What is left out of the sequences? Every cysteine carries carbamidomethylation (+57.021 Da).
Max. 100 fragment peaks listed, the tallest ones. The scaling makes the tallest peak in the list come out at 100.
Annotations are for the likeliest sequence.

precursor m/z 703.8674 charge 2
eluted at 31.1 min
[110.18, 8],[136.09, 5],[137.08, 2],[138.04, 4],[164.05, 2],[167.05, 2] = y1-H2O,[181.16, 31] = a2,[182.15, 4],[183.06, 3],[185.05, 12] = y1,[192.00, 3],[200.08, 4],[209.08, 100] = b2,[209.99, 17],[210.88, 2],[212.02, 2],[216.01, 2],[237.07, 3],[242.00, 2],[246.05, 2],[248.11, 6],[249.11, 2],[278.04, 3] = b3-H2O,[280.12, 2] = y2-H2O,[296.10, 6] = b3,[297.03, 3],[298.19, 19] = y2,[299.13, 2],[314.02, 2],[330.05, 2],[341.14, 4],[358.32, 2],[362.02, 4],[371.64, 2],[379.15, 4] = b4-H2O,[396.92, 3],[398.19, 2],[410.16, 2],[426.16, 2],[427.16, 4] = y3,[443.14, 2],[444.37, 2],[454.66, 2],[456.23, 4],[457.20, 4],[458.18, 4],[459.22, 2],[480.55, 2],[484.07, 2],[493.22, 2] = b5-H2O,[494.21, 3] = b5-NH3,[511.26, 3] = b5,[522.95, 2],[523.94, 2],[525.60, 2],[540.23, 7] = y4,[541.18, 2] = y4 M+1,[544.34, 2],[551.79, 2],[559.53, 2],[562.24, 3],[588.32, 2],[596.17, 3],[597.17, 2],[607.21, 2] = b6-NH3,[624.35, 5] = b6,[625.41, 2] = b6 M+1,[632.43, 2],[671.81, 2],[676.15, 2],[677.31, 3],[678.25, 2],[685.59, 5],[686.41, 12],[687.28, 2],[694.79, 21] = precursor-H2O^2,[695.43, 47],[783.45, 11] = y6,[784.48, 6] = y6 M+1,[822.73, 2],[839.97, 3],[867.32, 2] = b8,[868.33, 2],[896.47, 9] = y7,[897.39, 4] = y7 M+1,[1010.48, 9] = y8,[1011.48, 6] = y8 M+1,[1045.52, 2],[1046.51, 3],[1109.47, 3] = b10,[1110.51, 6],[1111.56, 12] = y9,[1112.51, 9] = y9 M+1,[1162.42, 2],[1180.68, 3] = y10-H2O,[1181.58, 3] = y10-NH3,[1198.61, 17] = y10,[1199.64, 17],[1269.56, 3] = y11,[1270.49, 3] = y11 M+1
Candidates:
- HASTNINELEIR[Label:13C(6)15N(4)] - confident, 99%
Modified residues: a heavy SILAC label on R12
Precursor error: +0.9 ppm
Explained intensity: 55%
Cleavages seen: 10 of 11
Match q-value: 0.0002
Protein: Carbamoyl phosphate synthase arginine-specific large chain (CPA2, P03965)
Location: 523-534
Taxon: Saccharomyces cerevisiae

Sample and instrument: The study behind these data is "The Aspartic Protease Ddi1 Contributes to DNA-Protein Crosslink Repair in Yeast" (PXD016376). The sample was taken from Saccharomyces cerevisiae. The study asks whether the conserved aspartic protease Ddi1 helps repair DNA-protein crosslinks in budding yeast. Chromatin from yeast lacking WSS1 and DDI1, complemented with either wild-type DDI1 or the protease-dead ddi1-D220A and treated with hydroxyurea, was compared by SILAC proteomics. Recorded for this sample: material: chromatin fraction. The proteins had been digested by trypsin. Acquisition details: instrument Orbitrap Fusion, fragmentation HCD. The fragment scans are low resolution (about ±0.5 m/z).